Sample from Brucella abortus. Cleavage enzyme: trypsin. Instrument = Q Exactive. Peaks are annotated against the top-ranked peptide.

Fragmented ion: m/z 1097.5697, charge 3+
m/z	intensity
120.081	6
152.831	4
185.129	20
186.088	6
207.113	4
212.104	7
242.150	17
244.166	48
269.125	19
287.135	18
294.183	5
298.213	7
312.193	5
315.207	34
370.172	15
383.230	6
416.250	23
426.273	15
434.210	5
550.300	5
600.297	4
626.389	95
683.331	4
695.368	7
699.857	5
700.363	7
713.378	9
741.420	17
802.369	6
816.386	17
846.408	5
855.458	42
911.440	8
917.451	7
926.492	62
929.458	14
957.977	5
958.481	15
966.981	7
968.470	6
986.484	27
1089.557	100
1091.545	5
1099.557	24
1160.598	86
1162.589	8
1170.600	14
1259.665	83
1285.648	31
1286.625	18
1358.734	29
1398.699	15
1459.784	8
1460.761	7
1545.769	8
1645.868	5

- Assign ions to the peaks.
  1089.557 y10+
626.389 y6+
1160.598 y11+
1259.665 y12+
926.492 y9+
244.166 y2+
855.458 y8+
315.207 y3+
1358.734 y13+
986.484 b10+
1099.557 b11+
416.250 y4+
185.129 b2+
269.125 int QGT-H2O
287.135 int QGT
741.420 y7+
242.150 int LQ
426.273 b4+
958.481 a10+
1398.699 b14+
1170.600 b12+
929.458 b9+
713.378 b7+
1459.784 y14+
1545.769 b15+
911.440 b9-H2O+
695.368 b7-H2O+
298.213 b3+
186.088 int QG
120.081 imm(F)
968.470 b10-H2O+
383.230 int PITA
312.193 int PIT
294.183 int PIT-H2O

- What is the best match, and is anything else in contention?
  IALQGTESEGIADLFTGQTVVAYANDPITAPK, probability 99%

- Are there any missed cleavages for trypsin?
  Zero missed sites.

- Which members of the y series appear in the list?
  y2, y3, y4, y6, y7, y8, y9, y10, y11, y12, y13 and y14.

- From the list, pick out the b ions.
  b2, b3, b4, b7, b9, b10, b11, b12, b14 and b15.